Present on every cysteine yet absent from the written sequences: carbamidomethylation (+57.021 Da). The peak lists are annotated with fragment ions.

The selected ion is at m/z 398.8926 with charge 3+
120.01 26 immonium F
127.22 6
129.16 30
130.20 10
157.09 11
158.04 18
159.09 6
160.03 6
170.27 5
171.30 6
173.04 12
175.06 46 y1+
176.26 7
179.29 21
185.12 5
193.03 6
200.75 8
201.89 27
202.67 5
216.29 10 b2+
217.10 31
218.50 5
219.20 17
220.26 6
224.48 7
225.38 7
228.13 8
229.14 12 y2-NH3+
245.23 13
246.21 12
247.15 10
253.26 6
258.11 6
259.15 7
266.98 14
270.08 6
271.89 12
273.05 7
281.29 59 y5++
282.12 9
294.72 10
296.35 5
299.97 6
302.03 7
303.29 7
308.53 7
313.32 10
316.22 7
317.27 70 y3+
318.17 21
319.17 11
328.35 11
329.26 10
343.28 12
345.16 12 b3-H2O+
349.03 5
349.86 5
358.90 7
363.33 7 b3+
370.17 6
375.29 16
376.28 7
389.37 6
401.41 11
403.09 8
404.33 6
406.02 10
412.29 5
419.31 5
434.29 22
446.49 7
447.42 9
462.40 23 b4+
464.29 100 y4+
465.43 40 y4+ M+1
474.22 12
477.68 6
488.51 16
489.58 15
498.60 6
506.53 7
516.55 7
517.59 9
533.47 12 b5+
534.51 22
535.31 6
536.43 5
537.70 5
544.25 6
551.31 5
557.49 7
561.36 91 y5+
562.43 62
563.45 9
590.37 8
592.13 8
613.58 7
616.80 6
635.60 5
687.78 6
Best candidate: SKFVATPFAAR [99%]
Monoisotopic mass: 1193.6557 Da
Bond coverage: 8 of 10
Protein: Small ribosomal subunit protein uS4 (rpsD, A9W966)
Residues: 103-113
Measured neutral mass: 1193.656 Da
Order not fixed by the main ion series: S1-K2

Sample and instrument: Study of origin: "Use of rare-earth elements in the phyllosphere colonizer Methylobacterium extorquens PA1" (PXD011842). Sample organism: Methylorubrum extorquens PA1. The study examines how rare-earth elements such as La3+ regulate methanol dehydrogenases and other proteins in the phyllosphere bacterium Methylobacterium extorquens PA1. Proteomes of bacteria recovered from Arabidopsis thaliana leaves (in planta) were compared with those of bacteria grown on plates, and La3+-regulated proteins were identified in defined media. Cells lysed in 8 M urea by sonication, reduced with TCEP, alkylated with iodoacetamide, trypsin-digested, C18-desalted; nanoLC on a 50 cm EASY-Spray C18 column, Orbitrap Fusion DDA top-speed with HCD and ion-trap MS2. Protease used: trypsin. How were the spectra acquired? On Orbitrap Fusion, using HCD. Low-resolution MS/MS; allow 0.5 m/z on fragment masses.